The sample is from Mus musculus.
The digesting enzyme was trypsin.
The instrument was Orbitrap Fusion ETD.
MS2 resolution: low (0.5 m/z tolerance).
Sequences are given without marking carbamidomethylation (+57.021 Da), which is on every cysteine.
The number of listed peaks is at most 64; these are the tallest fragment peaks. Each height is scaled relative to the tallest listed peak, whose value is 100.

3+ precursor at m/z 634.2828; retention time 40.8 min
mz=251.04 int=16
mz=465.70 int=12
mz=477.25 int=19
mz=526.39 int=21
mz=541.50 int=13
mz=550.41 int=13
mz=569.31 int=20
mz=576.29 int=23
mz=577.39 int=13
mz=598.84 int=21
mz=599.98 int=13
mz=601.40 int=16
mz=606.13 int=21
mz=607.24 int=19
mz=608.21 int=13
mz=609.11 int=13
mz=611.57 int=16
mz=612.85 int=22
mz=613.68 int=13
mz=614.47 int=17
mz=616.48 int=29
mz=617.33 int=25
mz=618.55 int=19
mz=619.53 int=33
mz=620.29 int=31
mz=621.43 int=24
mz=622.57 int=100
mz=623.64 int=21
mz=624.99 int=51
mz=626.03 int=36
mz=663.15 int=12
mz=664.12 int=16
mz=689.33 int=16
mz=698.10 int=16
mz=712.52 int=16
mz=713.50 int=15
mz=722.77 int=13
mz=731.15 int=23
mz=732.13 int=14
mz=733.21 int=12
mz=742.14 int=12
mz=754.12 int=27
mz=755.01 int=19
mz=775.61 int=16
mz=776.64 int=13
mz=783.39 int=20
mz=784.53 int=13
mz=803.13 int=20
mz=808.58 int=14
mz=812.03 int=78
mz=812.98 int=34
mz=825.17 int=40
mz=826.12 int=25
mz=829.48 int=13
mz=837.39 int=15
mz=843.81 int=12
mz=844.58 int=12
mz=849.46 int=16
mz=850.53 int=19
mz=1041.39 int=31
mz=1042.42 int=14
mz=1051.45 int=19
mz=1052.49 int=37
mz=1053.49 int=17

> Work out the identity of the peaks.
y(6)+ (783.39), y(9)++ (550.41), y(12)++ (698.10), y(14)++ (812.03), b(6)+ (731.15), b(14)++ (829.48), b(5)-H2O+ (576.29), a(2)+ (251.04), b(8)++ or y(12)+++ (465.70), b(6)+ M+1 (732.13), y(6)+ M+1 (784.53)

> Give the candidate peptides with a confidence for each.
DYDLSHAQSTYFNDPK, probability 99%

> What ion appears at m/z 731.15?
The m/z 731.15 peak is b(6)+, meaning the first 6 residues (DYDLSH), charge 1+.

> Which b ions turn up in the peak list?
b6 and b14.